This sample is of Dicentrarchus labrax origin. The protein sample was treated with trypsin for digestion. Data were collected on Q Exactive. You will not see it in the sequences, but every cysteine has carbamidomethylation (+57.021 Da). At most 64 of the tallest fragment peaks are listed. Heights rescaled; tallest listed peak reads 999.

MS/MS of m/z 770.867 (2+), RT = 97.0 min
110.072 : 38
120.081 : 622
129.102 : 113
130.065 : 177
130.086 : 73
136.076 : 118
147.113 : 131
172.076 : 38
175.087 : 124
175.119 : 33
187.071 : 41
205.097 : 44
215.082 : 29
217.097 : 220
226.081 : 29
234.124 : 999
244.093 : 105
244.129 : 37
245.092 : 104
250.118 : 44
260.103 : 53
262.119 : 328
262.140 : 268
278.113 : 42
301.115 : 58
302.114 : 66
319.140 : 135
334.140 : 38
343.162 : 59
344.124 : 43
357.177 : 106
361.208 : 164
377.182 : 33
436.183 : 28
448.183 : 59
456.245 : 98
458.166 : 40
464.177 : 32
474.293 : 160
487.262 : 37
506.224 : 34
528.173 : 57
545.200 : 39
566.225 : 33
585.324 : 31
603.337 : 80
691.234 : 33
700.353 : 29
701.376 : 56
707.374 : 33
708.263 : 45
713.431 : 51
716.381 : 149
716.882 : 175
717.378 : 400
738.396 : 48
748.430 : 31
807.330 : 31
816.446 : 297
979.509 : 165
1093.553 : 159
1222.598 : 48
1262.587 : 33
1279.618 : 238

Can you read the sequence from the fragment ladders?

Precursor record: m/z 770.867 | charge 2+ | neutral mass 1539.719 Da.

Beginning at water plus a proton (19.018), read the y ions from the C-terminus:
y1 147.113: +128.095 = K
y2 262.140: +115.027 = D
y3 361.208: +99.068 = V
y4 474.293: +113.085 = L/I
y5 603.337: +129.044 = E
y6 717.378: +114.041 = N
y7 816.446: +99.068 = V
y8 979.509: +163.063 = Y
y9 1093.553: +114.044 = N
y10 1222.598: +129.045 = E
The last y ion falls 318.13 short of MH+, which corresponds to a gap, not read here

The b ions, taken from the N-terminus, build up from a proton (1.007):
b2 262.119: +261.112 = a gap, perhaps F + N
b3 319.140: +57.021 = G
b4 448.183: +129.043 = E

Putting the steps together: {261.112}GENYVNELVDK. This is not a full sequence. Leu and Ile weigh the same, so both are written L.

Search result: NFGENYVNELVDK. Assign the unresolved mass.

261.112 = NF (calculated 261.111)
Total: 1539.721 Da calculated, 1539.719 Da from the precursor.

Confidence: 0.99
Matched peaks: y1 +K at 147.113; y2 +D at 262.140; y3 +V at 361.208; y4 +L at 474.293; y5 +E at 603.337; y6 +N at 717.378; y7 +V at 816.446; y8 +Y at 979.509; y9 +N at 1093.553; y10 +E at 1222.598; b2 +NF at 262.119; b3 +G at 319.140; b4 +E at 448.183; y1-H2O at 129.102; y1-NH3 at 130.086; y2-H2O at 244.129; y5-H2O at 585.324; y6-NH3 at 700.353; b2-NH3 at 245.092; b3-NH3 at 302.114; b5-NH3 at 545.200; b6-NH3 at 708.263; b7-NH3 at 807.330; a2 at 234.124; internal-GE at 187.071; internal-FG at 205.097; internal-EN-H2O at 226.081; internal-EN at 244.093; internal-NY-CO at 250.118; internal-NY at 278.113; internal-GEN at 301.115; internal-FGE at 334.140; internal-VNE at 343.162; internal-NEL at 357.177; internal-NYV at 377.182; internal-VNEL at 456.245; internal-GENY at 464.177; internal-ENYV at 506.224; imm(F) at 120.081; imm(Y) at 136.076